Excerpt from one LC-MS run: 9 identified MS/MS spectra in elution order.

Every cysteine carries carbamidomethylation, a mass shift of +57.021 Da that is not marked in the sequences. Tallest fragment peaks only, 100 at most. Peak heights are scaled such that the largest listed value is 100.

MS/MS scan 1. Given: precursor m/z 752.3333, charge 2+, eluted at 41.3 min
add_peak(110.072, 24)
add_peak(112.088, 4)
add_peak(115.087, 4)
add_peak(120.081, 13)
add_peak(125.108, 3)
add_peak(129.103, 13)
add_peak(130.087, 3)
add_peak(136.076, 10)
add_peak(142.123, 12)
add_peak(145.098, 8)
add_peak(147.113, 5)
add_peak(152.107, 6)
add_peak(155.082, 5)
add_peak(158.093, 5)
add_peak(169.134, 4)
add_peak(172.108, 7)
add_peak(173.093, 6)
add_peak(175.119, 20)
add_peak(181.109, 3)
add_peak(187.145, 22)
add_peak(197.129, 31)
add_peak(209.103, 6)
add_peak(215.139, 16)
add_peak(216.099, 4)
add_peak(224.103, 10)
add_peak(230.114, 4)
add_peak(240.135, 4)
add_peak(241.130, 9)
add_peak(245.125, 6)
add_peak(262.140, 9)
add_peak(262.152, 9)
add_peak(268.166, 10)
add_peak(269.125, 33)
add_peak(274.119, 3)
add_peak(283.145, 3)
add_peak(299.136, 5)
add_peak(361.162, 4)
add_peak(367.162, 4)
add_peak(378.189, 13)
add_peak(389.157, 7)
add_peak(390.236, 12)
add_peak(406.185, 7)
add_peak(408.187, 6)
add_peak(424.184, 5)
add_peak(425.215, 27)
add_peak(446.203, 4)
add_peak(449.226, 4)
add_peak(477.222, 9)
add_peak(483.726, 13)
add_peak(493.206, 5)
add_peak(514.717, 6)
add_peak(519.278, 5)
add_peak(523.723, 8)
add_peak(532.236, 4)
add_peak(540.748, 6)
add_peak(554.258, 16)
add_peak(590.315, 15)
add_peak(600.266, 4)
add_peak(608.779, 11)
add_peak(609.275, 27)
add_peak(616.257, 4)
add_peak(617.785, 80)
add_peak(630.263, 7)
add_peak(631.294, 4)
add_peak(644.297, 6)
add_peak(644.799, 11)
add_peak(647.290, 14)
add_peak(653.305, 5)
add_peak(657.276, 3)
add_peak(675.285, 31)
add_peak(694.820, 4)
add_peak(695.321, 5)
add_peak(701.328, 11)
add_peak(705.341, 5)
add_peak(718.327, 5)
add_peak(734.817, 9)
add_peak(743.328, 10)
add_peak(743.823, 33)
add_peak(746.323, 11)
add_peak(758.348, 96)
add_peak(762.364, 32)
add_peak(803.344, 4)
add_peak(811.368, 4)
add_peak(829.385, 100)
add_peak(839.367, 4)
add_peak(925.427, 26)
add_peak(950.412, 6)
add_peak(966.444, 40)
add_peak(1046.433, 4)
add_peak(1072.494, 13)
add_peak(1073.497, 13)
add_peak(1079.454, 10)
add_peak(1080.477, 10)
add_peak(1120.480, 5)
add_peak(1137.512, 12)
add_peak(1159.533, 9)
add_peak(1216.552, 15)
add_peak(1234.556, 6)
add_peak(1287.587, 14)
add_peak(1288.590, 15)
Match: [Gln->pyro-Glu]-QSAPGNHAGFEYSR
ID confidence: 99%
PTMs: cyclisation to pyroglutamate on the N-terminus | Intensity explained: 64% | Protein's organism: Dicentrarchus labrax
Ion assignments: 110.072 (imm. H); 112.088 (imm. R-NH3); 120.081 (imm. F); 136.076 (imm. Y); 155.082 (int. PG); 158.093 (y1-NH3); 175.119 (y1); 181.109 (int. HA-CO); 209.103 (int. HA); 245.125 (y2-NH3); 262.152 (y2); 269.125 (int. PGN); 367.162 (b4); 406.185 (int. PGNH); 408.187 (y3-NH3); 424.184 (b5); 425.215 (y3); 477.222 (int. PGNHA); 483.726 (y8++); 532.236 (y9-NH3++); 540.748 (y9++); 554.258 (y4); 608.779 (y11-H2O++); 609.275 (y11-NH3++); 617.785 (y11++); 644.297 (y12-H2O++); 647.290 (a7); 653.305 (y12++); 657.276 (b7-H2O); 675.285 (b7); 701.328 (y5); 718.327 (a8); 743.328 (parent-H2O++); 743.823 (parent-NH3++); 746.323 (b8); 758.348 (y6); 803.344 (b9); 811.368 (y7-H2O); 829.385 (y7); 950.412 (b10); 966.444 (y8); 1079.454 (b11); 1120.480 (y10-NH3); 1137.512 (y10); 1216.552 (y11-H2O); 1234.556 (y11); 1287.587 (y12-H2O); 1288.590 (y12-H2O isotope)

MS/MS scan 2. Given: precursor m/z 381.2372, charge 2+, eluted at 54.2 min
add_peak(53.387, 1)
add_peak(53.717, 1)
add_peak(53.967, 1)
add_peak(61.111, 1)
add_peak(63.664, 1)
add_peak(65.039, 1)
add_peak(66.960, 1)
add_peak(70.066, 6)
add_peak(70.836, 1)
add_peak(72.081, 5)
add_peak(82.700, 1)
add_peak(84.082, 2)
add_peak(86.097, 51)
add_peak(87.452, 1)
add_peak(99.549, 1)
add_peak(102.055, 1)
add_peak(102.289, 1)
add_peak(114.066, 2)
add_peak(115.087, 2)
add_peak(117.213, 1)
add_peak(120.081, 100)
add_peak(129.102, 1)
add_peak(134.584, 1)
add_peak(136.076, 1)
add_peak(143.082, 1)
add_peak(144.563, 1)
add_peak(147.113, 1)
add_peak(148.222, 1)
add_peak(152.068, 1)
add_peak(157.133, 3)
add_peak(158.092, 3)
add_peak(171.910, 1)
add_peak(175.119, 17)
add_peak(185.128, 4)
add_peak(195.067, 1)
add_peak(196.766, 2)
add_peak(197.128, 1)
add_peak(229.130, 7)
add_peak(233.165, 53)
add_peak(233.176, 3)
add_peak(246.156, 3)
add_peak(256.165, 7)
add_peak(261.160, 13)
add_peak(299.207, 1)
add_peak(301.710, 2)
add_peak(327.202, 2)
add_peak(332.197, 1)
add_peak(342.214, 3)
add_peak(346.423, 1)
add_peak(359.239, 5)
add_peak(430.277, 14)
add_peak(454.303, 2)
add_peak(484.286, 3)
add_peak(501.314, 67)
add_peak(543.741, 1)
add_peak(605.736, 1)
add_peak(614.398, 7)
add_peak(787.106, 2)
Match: FLAALAR
ID confidence: 99%
PTMs: none | Intensity explained: 87%
Ion assignments: 86.097 (imm. L/I); 115.087 (int. AA-CO); 120.081 (imm. F); 143.082 (int. AA); 157.133 (int. LA-CO); 158.092 (y1-NH3); 175.119 (y1); 185.128 (int. LA); 229.130 (y2-NH3); 233.165 (a2); 246.156 (y2); 256.165 (int. LAA); 261.160 (b2); 327.202 (int. AALA); 332.197 (b3); 342.214 (y3-NH3); 359.239 (y3); 430.277 (y4); 484.286 (y5-NH3); 501.314 (y5); 614.398 (y6)

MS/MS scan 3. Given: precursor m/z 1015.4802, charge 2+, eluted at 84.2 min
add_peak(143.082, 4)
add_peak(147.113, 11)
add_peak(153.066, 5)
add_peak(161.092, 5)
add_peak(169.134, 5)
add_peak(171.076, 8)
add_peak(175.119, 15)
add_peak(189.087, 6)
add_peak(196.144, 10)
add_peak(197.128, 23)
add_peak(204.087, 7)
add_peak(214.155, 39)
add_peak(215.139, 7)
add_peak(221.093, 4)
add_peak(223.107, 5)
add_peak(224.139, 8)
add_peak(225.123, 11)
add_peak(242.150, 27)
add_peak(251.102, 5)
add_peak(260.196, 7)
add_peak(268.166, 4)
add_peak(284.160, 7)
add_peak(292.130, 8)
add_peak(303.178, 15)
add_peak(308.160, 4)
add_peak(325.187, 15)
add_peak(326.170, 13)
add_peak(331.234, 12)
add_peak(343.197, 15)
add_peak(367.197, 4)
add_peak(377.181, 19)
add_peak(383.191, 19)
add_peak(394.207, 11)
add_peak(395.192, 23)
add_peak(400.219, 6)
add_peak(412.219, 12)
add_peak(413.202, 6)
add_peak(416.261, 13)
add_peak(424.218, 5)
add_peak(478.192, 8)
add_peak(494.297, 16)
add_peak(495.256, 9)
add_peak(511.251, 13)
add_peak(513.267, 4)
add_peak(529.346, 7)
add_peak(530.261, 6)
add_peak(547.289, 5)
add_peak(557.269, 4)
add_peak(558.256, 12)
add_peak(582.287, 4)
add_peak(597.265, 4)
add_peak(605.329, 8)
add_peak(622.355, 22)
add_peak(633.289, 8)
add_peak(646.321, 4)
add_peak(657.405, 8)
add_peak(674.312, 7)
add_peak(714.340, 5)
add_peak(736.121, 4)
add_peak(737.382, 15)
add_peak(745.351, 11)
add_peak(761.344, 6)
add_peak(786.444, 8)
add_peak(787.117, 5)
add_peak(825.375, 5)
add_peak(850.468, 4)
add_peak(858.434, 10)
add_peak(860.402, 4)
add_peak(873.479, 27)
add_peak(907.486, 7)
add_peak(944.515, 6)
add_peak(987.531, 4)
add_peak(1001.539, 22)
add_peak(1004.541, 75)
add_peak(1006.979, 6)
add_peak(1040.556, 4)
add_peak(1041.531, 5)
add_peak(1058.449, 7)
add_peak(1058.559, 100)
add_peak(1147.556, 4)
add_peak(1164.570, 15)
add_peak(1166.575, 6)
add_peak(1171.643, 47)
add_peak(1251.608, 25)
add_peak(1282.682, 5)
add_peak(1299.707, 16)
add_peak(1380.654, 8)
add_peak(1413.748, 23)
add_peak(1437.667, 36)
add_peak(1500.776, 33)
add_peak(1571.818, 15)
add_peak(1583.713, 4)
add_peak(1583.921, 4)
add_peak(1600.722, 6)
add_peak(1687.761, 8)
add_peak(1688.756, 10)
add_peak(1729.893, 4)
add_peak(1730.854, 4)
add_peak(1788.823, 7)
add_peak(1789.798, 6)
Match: QLTSYGESCPGLDQYAIK
ID confidence: 99%
PTMs: only the fixed ones | Intensity explained: 42% | Protein's organism: Dicentrarchus labrax
Ion assignments: 147.113 (y1); 214.155 (a2); 224.139 (b2-H2O); 225.123 (b2-NH3); 242.150 (b2); 260.196 (y2); 268.166 (int. PGL); 325.187 (b3-H2O); 326.170 (b3-NH3); 331.234 (y3); 343.197 (b3); 383.191 (int. PGLD); 412.219 (b4-H2O); 413.202 (b4-NH3); 478.192 (int. DQYA); 494.297 (y4); 511.251 (int. PGLDQ); 605.329 (y5-NH3); 622.355 (y5); 633.289 (b6-NH3); 674.312 (int. PGLDQY); 737.382 (y6); 761.344 (b7-H2O); 850.468 (y7); 907.486 (y8); 1004.541 (y9); 1164.570 (y10); 1251.608 (y11); 1380.654 (y12); 1437.667 (y13); 1583.713 (y14-NH3); 1600.722 (y14); 1687.761 (y15); 1688.756 (y15 isotope); 1788.823 (y16)
Probable second peptide in the scan: TSLGTASNQIGGASEQLLQR/2 at m/z 1016.03, with 175.119 (y1); 189.087 (b2); 303.178 (y2); 416.261 (y3); 529.346 (y4); 657.405 (y5); 786.444 (y6); 873.479 (y7); 944.515 (y8); 1001.539 (y9); 1058.559 (y10); 1171.643 (y11); 1299.707 (y12); 1413.748 (y13); 1500.776 (y14); 1571.818 (y15); 1729.893 (y17)

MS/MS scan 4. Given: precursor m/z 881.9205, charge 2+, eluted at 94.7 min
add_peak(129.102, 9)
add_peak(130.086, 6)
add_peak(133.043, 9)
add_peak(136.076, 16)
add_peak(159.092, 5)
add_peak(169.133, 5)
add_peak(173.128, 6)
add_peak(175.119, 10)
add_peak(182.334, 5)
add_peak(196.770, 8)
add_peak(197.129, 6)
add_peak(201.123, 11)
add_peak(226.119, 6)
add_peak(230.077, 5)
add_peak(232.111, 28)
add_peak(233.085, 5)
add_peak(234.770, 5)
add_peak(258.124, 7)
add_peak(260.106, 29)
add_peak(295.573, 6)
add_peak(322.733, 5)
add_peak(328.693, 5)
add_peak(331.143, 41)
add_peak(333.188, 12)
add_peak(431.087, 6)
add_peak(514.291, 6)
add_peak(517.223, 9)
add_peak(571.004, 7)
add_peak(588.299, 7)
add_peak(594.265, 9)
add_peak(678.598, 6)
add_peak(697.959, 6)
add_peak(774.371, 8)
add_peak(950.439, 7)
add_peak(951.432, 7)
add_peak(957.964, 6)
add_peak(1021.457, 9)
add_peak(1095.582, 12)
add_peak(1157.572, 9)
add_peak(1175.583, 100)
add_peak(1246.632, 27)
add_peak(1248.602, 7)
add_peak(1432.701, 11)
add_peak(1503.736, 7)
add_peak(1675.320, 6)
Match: CVAWAPSGNLLATCSR
ID confidence: 90%
PTMs: only the fixed ones | Intensity explained: 54% | Protein's organism: Dicentrarchus labrax
Ion assignments: 133.043 (a1); 159.092 (imm. W); 175.119 (y1); 232.111 (a2); 258.124 (int. AW); 260.106 (b2); 331.143 (b3); 517.223 (b4); 588.299 (y11++); 594.265 (y5); 1157.572 (y11-H2O); 1175.583 (y11); 1432.701 (y13); 1503.736 (y14)

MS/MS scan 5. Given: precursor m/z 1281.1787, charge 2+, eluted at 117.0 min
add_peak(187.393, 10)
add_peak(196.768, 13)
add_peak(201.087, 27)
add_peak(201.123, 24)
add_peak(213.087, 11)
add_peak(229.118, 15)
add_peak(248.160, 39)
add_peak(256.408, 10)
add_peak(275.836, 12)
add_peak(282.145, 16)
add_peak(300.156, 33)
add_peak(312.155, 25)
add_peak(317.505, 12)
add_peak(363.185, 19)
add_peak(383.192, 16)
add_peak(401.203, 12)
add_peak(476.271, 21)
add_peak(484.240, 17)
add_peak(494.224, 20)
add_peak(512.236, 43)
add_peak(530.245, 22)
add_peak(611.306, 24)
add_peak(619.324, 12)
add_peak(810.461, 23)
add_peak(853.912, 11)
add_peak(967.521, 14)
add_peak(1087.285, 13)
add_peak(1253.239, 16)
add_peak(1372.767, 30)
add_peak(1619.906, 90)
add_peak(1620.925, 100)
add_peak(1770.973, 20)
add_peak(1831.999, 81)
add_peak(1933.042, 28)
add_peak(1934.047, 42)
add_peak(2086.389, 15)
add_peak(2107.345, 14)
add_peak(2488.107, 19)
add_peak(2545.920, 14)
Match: EAVETVTPDPLYYRPVAIALDTK
ID confidence: 85%
Also possible: EAVTEVTPDPLYYRPVAIALDTK - 5%
The order of two neighbouring residues is in doubt.
PTMs: none | Intensity explained: 58% | Protein's organism: Dicentrarchus labrax
Ion assignments for the first candidate: 201.087 (b2); 201.123 (int. TV); 213.087 (int. PD); 229.118 (int. VE); 248.160 (y2); 282.145 (b3-H2O); 300.156 (b3); 363.185 (y3); 401.203 (int. AVET); 476.271 (y4); 512.236 (b5-H2O); 530.245 (b5); 611.306 (b6-H2O); 810.461 (y14++); 1619.906 (y14); 1831.999 (y16); 1933.042 (y17); 1934.047 (y17 isotope)

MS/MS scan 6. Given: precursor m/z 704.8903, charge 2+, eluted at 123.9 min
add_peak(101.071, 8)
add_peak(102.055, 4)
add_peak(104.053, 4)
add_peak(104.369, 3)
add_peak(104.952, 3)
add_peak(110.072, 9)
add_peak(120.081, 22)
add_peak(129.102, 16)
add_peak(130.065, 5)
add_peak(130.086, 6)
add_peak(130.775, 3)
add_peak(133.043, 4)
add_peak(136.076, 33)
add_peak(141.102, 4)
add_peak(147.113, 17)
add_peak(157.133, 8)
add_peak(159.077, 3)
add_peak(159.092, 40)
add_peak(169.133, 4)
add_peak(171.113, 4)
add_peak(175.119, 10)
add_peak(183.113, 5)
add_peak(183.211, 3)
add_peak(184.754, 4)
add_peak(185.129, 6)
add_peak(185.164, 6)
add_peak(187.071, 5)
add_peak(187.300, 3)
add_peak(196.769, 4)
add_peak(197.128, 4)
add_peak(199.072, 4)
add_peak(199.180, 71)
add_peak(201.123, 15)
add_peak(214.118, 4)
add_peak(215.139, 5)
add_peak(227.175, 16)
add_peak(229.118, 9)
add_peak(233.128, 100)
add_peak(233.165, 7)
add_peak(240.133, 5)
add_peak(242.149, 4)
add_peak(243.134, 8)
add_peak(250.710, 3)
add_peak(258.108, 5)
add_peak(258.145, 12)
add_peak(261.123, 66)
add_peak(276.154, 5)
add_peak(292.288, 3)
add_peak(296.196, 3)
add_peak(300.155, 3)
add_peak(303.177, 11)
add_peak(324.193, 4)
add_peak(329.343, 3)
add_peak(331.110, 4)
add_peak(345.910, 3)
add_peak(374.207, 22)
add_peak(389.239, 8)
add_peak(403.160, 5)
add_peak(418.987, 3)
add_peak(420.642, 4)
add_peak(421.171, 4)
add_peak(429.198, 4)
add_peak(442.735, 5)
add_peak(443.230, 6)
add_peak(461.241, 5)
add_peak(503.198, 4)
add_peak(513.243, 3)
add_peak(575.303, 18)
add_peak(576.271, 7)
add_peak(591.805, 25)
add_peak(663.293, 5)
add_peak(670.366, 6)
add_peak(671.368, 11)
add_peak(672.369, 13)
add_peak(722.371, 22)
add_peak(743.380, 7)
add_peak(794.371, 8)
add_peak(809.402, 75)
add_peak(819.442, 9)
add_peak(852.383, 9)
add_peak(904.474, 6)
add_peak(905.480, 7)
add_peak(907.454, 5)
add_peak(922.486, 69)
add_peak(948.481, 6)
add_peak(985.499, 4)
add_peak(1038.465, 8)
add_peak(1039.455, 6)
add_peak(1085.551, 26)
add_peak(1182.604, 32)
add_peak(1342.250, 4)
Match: IIPYLSFGELEK
ID confidence: 99%
PTMs: none | Intensity explained: 68% | Protein's organism: Dicentrarchus labrax
Ion assignments: 102.055 (imm. E); 120.081 (imm. F); 129.102 (y1-H2O); 130.086 (y1-NH3); 136.076 (imm. Y); 147.113 (y1); 159.077 (int. GE-CO); 183.113 (int. LS-H2O); 187.071 (int. GE); 199.180 (a2); 201.123 (int. LS); 215.139 (int. EL-CO); 227.175 (b2); 233.128 (int. PY-CO); 243.134 (int. EL); 258.145 (y2-H2O); 261.123 (int. PY); 276.154 (y2); 300.155 (int. GEL); 374.207 (int. IPY); 389.239 (y3); 421.171 (int. SFGE); 429.198 (int. GELE); 461.241 (int. PYLS); 575.303 (y5); 591.805 (y10++); 722.371 (y6); 809.402 (y7); 904.474 (y8-H2O); 905.480 (y8-H2O isotope); 922.486 (y8); 1085.551 (y9); 1182.604 (y10)

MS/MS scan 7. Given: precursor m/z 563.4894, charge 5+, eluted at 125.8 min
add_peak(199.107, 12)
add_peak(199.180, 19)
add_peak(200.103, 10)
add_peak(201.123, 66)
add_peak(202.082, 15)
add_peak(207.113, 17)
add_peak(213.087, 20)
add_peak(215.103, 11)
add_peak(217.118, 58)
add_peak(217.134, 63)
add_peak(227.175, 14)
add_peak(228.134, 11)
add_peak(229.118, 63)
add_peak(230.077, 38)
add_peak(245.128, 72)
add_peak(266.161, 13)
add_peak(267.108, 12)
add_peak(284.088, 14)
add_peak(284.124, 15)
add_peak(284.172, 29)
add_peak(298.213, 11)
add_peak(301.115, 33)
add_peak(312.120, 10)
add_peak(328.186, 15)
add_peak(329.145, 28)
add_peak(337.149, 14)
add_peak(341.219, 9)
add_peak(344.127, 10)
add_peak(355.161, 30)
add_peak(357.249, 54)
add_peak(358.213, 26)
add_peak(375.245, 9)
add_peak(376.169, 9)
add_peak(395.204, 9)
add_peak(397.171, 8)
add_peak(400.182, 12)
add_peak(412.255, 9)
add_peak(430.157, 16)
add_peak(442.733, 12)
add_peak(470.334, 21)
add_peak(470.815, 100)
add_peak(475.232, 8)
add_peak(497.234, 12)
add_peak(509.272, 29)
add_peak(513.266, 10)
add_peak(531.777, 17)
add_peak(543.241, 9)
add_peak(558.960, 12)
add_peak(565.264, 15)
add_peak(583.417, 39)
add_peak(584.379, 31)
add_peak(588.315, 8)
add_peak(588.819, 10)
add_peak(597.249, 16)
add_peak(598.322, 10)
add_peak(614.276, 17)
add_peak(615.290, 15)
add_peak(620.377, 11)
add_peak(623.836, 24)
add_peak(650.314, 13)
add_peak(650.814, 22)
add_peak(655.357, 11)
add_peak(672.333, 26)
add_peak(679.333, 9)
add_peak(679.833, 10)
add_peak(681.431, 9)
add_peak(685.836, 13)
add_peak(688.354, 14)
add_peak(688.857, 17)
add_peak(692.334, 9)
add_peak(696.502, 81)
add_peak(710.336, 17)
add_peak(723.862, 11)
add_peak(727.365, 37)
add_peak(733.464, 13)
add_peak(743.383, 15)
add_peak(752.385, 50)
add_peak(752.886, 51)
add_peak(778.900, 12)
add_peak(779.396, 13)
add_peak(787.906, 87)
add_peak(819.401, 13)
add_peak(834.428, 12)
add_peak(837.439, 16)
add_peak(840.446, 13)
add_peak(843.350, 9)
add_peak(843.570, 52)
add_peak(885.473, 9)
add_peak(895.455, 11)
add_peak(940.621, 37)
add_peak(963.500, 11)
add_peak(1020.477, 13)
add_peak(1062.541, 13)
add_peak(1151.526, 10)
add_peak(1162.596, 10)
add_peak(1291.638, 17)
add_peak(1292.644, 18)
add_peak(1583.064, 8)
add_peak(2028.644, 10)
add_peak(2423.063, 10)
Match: ALINADELANDVAGAEALLDRHQEHK
ID confidence: 99%
PTMs: none | Intensity explained: 31% | Protein's organism: Dicentrarchus labrax
Ion assignments: 200.103 (int. AGA); 207.113 (y3++); 228.134 (int. VAG); 266.161 (y2-H2O); 284.172 (y2); 298.213 (b3); 301.115 (int. NAD); 329.145 (int. NDV); 341.219 (int. LIN); 395.204 (y3-H2O); 400.182 (int. ANDV); 412.255 (b4); 430.157 (int. NADE); 475.232 (y7++); 531.777 (y8++); 588.315 (y9++); 588.819 (y9++ isotope); 598.322 (b6); 623.836 (y10++); 688.354 (y11++); 688.857 (y11++ isotope); 710.336 (b7-NH3); 727.365 (b7); 743.383 (y13-H2O++); 752.385 (y13++); 752.886 (y13++ isotope); 778.900 (y14-H2O++); 779.396 (y14-NH3++); 787.906 (y14++); 834.428 (y6); 837.439 (y15++); 840.446 (b8); 1062.541 (y8); 1292.644 (b13-H2O)

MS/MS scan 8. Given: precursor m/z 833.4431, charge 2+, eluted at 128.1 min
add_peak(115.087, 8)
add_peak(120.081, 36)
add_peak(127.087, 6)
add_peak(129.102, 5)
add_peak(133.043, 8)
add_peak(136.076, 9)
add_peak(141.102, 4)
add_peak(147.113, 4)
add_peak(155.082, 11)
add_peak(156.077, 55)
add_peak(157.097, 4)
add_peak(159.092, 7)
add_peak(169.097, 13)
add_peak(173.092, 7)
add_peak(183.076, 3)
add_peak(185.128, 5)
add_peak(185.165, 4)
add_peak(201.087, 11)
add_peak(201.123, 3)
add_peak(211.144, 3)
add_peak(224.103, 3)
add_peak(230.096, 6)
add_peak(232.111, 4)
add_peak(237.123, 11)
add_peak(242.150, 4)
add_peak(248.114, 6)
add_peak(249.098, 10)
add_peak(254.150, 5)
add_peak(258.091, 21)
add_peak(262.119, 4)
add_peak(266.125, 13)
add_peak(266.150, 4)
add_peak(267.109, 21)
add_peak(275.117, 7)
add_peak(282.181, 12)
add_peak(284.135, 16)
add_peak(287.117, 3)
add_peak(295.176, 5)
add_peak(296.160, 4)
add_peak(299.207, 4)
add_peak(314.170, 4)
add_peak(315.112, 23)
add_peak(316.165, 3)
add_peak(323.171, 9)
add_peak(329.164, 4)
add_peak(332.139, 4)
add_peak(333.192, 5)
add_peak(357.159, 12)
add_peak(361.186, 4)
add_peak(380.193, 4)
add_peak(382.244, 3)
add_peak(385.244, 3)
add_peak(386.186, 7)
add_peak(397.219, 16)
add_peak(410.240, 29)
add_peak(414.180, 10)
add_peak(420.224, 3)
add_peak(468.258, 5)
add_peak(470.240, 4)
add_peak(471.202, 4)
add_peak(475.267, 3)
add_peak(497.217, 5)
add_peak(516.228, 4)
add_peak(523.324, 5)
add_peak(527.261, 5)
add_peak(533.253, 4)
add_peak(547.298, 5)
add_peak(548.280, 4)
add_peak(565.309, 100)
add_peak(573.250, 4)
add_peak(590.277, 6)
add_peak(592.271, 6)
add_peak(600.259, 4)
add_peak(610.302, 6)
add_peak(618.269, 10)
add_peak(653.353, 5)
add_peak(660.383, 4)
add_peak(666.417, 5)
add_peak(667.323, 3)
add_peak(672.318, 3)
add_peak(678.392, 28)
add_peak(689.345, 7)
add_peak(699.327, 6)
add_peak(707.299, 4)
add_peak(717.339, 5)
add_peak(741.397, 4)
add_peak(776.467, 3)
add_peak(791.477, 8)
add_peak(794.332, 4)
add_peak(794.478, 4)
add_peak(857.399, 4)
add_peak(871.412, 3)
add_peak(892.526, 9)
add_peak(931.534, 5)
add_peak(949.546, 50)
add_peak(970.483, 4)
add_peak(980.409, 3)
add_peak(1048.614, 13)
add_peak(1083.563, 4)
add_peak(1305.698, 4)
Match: VGFGPCVGTILPALQH
ID confidence: 99%
PTMs: only the fixed ones | Intensity explained: 71% | Protein's organism: Dicentrarchus labrax
Ion assignments: 120.081 (imm. F); 127.087 (int. GP-CO); 129.102 (a2); 133.043 (imm. C(cam)); 141.102 (int. PA-CO); 155.082 (int. GP); 156.077 (y1); 157.097 (b2); 169.097 (int. PA); 185.128 (int. AL); 211.144 (int. LP); 230.096 (int. PC-CO); 242.150 (int. LQ); 258.091 (int. PC); 262.119 (int. GFG); 266.125 (y2-H2O); 267.109 (y2-NH3); 282.181 (int. LPA); 284.135 (y2); 315.112 (int. GPC); 333.192 (a4); 357.159 (int. PCV); 361.186 (b4); 380.193 (y3-NH3); 385.244 (int. GTIL); 397.219 (y3); 410.240 (int. PALQ); 414.180 (int. GPCV); 468.258 (y4); 548.280 (y5-NH3); 565.309 (y5); 590.277 (a6); 600.259 (b6-H2O); 618.269 (b6); 653.353 (y12++); 678.392 (y6); 689.345 (a7); 699.327 (b7-H2O); 717.339 (b7); 791.477 (y7); 857.399 (b9-H2O); 892.526 (y8); 931.534 (y9-H2O); 949.546 (y9); 970.483 (b10-H2O); 1048.614 (y10); 1083.563 (b11-H2O); 1305.698 (y12)

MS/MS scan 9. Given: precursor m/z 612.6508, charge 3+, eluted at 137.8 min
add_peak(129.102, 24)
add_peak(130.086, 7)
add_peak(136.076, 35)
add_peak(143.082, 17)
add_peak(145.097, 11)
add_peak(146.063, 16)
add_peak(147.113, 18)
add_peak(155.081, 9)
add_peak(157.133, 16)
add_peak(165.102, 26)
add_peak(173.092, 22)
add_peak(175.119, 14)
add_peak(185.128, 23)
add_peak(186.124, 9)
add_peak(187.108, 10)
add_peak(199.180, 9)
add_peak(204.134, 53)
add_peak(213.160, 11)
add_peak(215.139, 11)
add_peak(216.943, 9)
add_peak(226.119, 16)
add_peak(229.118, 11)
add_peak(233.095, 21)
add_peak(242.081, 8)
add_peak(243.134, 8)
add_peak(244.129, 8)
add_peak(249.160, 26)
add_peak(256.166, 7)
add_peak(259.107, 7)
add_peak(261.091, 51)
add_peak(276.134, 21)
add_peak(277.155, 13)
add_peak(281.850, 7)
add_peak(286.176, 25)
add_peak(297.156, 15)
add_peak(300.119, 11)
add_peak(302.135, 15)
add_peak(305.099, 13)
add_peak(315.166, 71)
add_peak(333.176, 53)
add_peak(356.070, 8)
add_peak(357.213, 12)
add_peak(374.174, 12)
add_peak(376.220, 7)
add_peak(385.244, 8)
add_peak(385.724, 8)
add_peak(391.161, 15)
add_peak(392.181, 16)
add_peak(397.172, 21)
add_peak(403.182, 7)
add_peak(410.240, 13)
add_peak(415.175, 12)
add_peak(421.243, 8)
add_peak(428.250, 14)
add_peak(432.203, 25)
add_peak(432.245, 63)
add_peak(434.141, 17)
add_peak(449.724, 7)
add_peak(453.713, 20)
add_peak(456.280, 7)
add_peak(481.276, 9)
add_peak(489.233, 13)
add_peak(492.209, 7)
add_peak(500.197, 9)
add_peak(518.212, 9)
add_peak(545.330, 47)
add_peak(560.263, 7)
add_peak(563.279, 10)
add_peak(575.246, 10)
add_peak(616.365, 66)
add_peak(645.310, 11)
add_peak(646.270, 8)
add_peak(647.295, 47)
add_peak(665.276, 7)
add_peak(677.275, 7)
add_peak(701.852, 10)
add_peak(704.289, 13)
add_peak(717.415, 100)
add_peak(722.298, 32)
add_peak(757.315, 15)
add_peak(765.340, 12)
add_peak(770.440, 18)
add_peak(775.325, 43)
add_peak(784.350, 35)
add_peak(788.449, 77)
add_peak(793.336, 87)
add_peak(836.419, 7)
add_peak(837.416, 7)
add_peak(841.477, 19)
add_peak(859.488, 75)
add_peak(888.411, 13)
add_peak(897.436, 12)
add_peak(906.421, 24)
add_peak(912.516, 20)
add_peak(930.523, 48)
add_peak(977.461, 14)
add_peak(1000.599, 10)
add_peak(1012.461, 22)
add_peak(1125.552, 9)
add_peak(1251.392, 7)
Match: FQDTTEALAAATALVEGK
ID confidence: 99%
PTMs: none | Intensity explained: 64% | Protein's organism: Dicentrarchus labrax
Ion assignments: 129.102 (y1-H2O); 130.086 (y1-NH3); 143.082 (int. AA); 145.097 (int. AT-CO); 147.113 (y1); 155.081 (int. AT-H2O); 157.133 (int. AL-CO); 173.092 (int. AT); 185.128 (int. AL); 186.124 (y2-H2O); 187.108 (y2-NH3); 204.134 (y2); 213.160 (int. LV); 226.119 (int. AAT-H2O); 229.118 (int. VE); 244.129 (int. AAT); 256.166 (int. ALA); 259.107 (b2-NH3); 276.134 (b2); 286.176 (int. TAL); 302.135 (int. TEA); 315.166 (y3-H2O); 333.176 (y3); 357.213 (int. ATAL); 385.244 (int. TALV); 385.724 (y8-H2O++); 391.161 (b3); 403.182 (int. TTEA); 421.243 (y9-H2O++); 432.245 (y4); 492.209 (b4); 545.330 (y5); 575.246 (b5-H2O); 616.365 (y6); 704.289 (b6-H2O); 717.415 (y7); 722.298 (b6); 765.340 (a7); 770.440 (y8-H2O); 775.325 (b7-H2O); 788.449 (y8); 793.336 (b7); 836.419 (y17-NH3++); 841.477 (y9-H2O); 859.488 (y9); 888.411 (b8-H2O); 906.421 (b8); 912.516 (y10-H2O); 930.523 (y10); 977.461 (b9)

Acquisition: The material is from Dicentrarchus labrax. Protein digestion was performed with trypsin. Tandem mass spectra were obtained on Q Exactive.